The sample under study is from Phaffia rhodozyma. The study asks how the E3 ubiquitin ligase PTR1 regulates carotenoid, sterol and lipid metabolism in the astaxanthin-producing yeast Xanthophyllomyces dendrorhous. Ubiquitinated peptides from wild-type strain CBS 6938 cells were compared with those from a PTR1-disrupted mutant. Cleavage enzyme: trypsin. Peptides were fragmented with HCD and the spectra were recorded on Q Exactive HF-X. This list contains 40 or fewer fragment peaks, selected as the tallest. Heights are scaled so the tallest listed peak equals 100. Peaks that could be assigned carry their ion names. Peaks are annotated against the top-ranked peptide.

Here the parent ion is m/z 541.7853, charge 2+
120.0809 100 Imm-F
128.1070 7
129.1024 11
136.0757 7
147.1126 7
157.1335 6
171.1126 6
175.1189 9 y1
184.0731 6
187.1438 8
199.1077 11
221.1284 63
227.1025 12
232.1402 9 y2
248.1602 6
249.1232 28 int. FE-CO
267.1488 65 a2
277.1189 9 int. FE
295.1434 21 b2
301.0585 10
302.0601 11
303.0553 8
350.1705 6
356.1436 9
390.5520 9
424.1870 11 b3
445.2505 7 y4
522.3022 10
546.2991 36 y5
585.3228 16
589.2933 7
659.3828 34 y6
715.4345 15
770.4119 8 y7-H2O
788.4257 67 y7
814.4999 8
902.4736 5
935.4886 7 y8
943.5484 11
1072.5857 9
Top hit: FFEITNVGR
ID confidence: 99%
Mods: none
Molecular formula: C50H75N13O14
Monoisotopic mass: 1081.5556 Da
Precursor error: +0.4 ppm
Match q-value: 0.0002
Residues the ladder does not order: N6-V7